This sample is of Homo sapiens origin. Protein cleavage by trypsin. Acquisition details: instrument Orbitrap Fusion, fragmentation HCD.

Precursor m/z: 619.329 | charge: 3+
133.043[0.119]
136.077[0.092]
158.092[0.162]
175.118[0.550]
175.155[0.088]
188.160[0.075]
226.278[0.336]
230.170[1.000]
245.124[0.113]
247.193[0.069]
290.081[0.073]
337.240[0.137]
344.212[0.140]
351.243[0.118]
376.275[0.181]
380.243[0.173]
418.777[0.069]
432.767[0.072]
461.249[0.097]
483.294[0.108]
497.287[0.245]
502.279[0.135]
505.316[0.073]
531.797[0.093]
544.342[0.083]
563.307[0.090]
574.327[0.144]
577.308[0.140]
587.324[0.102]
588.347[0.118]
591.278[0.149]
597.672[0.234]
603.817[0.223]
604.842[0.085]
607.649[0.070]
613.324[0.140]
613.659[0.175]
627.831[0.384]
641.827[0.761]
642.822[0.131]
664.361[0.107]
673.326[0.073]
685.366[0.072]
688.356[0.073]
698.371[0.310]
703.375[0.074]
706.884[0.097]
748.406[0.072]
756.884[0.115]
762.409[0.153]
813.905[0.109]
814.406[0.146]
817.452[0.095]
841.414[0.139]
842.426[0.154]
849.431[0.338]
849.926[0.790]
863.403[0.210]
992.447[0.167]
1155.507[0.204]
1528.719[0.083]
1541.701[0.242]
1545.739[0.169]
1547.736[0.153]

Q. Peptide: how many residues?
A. 11 residues long.

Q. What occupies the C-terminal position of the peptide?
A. The residue is arginine (R).

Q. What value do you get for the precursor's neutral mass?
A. The neutral mass is 1854.965 Da, from (m/z − 1.00728) × 3.

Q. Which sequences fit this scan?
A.
#1 (tmt)-NK(tmt)YEC(cam)EIQASR [high]

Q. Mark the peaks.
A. whole tag = 230.170, b6++ = 641.827, y1 = 175.118, b7++ = 698.371, b4++ = 497.287, y7 = 863.403, y9 = 1155.507, p-NH3+++ = 613.659, y8 = 992.447, y1-NH3 = 158.092, b8++ = 762.409, y5 = 574.327, b1 = 344.212, b5++ = 577.308, p-H2O+++ = 613.324, Imm-C(cam) = 133.043, b2++ = 351.243, y10++ = 756.884, y2-NH3 = 245.124, y4 = 461.249, Imm-Y = 136.077, y6 = 703.375, y6-H2O = 685.366, b3++ = 432.767

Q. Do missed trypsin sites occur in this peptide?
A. Yes; the enzyme missed 1, after K2.

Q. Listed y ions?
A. y1, y4, y5, y6, y7, y8, y9 and y10.